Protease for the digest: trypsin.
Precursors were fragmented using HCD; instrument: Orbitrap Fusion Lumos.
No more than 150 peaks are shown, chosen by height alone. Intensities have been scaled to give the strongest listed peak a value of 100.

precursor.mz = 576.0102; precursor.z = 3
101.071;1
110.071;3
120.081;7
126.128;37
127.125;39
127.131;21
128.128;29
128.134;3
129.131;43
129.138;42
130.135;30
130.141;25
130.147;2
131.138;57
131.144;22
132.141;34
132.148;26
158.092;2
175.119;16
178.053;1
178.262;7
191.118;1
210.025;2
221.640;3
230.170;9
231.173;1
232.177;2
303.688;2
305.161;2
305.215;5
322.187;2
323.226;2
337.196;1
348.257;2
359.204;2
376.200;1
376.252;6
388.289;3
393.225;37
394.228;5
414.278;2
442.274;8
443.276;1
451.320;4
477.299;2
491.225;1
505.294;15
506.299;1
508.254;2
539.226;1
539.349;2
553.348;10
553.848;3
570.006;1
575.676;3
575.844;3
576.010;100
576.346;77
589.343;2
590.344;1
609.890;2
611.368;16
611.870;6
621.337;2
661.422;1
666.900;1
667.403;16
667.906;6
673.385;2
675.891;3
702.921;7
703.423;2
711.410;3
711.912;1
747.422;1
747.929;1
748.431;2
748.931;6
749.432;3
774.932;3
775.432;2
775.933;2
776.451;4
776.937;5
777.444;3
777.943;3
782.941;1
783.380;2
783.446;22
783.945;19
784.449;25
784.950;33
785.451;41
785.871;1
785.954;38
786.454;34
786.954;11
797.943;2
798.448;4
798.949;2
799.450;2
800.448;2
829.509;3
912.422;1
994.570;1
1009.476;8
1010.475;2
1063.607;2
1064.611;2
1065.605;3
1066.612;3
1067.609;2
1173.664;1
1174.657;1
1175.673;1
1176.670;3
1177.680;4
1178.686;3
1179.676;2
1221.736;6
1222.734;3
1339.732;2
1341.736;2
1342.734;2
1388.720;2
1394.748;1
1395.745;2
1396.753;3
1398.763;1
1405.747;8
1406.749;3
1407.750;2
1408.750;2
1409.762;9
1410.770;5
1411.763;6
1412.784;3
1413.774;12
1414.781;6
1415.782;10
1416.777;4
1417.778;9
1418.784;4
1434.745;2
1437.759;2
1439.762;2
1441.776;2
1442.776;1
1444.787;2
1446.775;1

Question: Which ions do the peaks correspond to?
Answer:
  175.119 y1
  322.187 y2
  393.225 y3
  508.254 y4
  621.337 y5
  1221.736 y8
  611.368 y8^2+
  675.891 y9^2+
  376.252 b1
  505.294 b2
  673.385 b4
  553.348 b5^2+
  609.890 b6^2+
  667.403 b7^2+
  702.921 b8^2+
  776.451 b9^2+
  158.092 y1-NH3
  305.161 y2-NH3
  376.200 y3-NH3
  491.225 y4-NH3
  348.257 a1
  477.299 a2
  570.006 parent-H2O^3+
  576.010 parent^3+
  661.422 internal K(+304.21)ID
  829.509 internal PAK(+304.21)ID
  120.081 Imm-F
  305.215 whole tag
  126.128 reporter
  127.125 reporter
  127.131 reporter
  128.128 reporter
  128.134 reporter
  129.131 reporter
  129.138 reporter
  130.135 reporter
  130.141 reporter
  130.147 reporter
  131.138 reporter
  131.144 reporter
  132.141 reporter
  132.148 reporter
  394.228 y3 M+1
  506.299 b2 M+1
  553.848 b5^2+ M+1
  576.346 parent^3+ M+1
  611.870 y8^2+ M+1
  667.906 b7^2+ M+1
  703.423 b8^2+ M+1
  1222.734 y8 M+1

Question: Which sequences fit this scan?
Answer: (+304.21)-AEPAK(+304.21)IDAFR
Reliability: confident

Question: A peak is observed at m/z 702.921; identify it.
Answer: Assignment for m/z 702.921: b8^2+, i.e. the first 8 residues (AEPAKIDA), charge 2+.

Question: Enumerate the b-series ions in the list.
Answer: b1, b2, b4, b5, b6, b7, b8 and b9.

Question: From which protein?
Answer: Phosphoglycerate kinase 1 (Pgk1, P09411), residues 142 to 151.

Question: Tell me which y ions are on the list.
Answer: y1, y2, y3, y4, y5, y8 and y9.